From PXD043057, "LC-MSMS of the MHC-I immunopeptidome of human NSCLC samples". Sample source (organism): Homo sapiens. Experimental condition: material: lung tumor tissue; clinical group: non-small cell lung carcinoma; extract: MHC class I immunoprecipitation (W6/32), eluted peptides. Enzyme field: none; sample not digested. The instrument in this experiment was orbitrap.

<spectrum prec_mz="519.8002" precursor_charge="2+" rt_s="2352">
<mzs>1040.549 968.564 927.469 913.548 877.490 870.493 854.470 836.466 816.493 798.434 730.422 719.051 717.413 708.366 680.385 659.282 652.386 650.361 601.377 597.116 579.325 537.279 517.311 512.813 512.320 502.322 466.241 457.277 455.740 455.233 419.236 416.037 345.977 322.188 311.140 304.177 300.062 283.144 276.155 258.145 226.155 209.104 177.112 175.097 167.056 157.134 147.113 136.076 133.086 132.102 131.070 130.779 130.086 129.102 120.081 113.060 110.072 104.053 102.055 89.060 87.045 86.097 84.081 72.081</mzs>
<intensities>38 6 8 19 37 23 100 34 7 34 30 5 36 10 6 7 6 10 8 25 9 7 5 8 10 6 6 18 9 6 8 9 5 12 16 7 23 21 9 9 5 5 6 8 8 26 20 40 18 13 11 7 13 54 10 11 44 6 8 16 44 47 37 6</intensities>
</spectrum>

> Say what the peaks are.
84.081 = immonium K-17; 86.097 = immonium L/I; 102.055 = immonium E; 110.072 = immonium H; 129.102 = y1-18; 130.086 = y1-17; 147.113 = y1; 157.134 = a2; 258.145 = y2-18; 276.155 = y2; 304.177 = b3-18; 322.188 = b3; 466.241 = int. IHSQ; 502.322 = y4; 537.279 = b5; 650.361 = b6; 717.413 = y6; 836.466 = y7-18; 854.470 = y7

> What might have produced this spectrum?
AIHSQLLEK, firm